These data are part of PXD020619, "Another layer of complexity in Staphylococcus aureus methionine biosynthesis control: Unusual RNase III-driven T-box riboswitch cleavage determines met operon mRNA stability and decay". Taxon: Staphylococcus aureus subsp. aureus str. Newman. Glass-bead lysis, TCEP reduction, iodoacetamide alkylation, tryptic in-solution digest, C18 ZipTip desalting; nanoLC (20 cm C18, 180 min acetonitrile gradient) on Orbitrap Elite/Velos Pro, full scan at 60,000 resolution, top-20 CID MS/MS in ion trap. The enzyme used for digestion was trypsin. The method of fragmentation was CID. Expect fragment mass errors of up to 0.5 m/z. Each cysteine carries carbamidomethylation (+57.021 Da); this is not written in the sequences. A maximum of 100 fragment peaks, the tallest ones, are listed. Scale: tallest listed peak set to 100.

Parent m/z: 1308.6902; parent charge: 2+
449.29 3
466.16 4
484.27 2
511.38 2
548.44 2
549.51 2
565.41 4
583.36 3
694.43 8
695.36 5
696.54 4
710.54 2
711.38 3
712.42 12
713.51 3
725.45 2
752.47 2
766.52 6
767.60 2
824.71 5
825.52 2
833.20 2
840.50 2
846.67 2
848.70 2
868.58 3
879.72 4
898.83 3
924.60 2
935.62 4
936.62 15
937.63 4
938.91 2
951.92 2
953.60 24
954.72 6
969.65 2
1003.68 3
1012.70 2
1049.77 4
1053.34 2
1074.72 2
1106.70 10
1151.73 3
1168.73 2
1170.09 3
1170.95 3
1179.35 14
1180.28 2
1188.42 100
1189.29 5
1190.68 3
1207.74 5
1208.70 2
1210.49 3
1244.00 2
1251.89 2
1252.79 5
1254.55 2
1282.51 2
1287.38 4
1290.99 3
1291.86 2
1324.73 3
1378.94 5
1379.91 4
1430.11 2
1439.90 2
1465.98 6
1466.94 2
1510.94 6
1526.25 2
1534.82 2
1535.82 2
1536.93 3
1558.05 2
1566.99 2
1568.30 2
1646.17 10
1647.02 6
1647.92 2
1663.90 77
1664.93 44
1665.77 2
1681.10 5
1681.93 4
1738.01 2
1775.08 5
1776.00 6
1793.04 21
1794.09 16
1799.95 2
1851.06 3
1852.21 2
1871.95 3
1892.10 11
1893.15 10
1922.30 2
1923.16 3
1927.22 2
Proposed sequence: IKPGDTIVEPTSGNTGIGLAFVCAAK, probability 99%
PTMs: only the fixed ones
Calculated monoisotopic mass: 2615.3629 Da
Error: +1.1 ppm
Intensity explained: 71%
Bonds covered: 16 of 25
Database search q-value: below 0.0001
From protein: Cysteine synthase (cysK, P63870)
Organism: Staphylococcus aureus
Observed mass: 2615.366 Da
Stretches of unproven order: I1-K2, P3-D5, T6-I7, G13-N14, A20-F21, C23-K26
Fragment assignments: y24(2+) at 1188.42; y17 at 1663.90; y17 iso1 at 1664.93; b9 at 953.60; y18 at 1793.04; y18 iso1 at 1794.09; y9 or b9-17 at 936.62; y24-18(2+) at 1179.35; y19 at 1892.10; y19 iso1 at 1893.15; y11 at 1106.70; b15 at 1510.94; y7 at 766.52; y18-17 at 1776.00; b9 iso1 at 954.72; y15 at 1465.98; b8 at 824.71; y18-18 at 1775.08; b17 at 1681.10; y12 at 1207.74; y14 at 1378.94; b17 iso1 at 1681.93; b9-18 at 935.62; y14 iso1 at 1379.91; y8 at 879.72; y10 at 1049.77; y12-17 at 1190.68; y4 at 449.29; b11 at 1151.73; b19 at 1851.06; y15 iso1 at 1466.94; b7 at 725.45; y12 iso1 at 1208.70; b8 iso1 at 825.52; y5 at 548.44; b18 at 1738.01; y16 at 1566.99; b19 iso1 at 1852.21; y7 iso1 at 767.60; b5 at 511.38